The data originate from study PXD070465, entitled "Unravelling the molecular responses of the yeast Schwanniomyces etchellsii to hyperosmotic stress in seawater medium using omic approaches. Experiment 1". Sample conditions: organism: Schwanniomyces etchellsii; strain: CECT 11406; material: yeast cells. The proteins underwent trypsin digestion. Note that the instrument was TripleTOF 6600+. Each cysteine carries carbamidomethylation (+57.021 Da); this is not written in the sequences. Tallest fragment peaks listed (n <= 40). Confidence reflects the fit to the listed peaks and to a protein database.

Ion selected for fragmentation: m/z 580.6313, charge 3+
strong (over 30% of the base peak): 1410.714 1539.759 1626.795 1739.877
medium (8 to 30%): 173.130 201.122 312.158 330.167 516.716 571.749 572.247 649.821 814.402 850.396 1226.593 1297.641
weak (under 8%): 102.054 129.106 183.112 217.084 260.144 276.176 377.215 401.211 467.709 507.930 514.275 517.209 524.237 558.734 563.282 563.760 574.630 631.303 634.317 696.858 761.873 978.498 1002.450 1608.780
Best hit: ISELATFKSEDDKTR
Confidence: 99%
PTMs: none
Calculated mass: 1738.8737 Da
Precursor mass error: -1.0 ppm
Intensity explained: 76%
Cleavages seen: 10 of 14
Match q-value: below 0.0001
Precursor neutral mass: 1738.872 Da
Stretches of unproven order: S9-E10, D12-R15
Fragment assignments:
m/z 260.144: y4 2+
m/z 634.317: y5
m/z 850.396: y7
m/z 978.498: y8
m/z 563.282: y9 2+
m/z 1226.593: y10
m/z 1297.641: y11
m/z 1410.714: y12
m/z 1539.759: y13
m/z 1626.795: y14
m/z 201.122: b2
m/z 330.167: b3
m/z 696.858: y12-H2O 2+
m/z 761.873: y13-NH3 2+
m/z 1608.780: y14-H2O
m/z 183.112: b2-H2O
m/z 312.158: b3-H2O
m/z 173.130: a2
m/z 574.630: p-H2O 3+
m/z 1739.877: p
m/z 102.054: imm E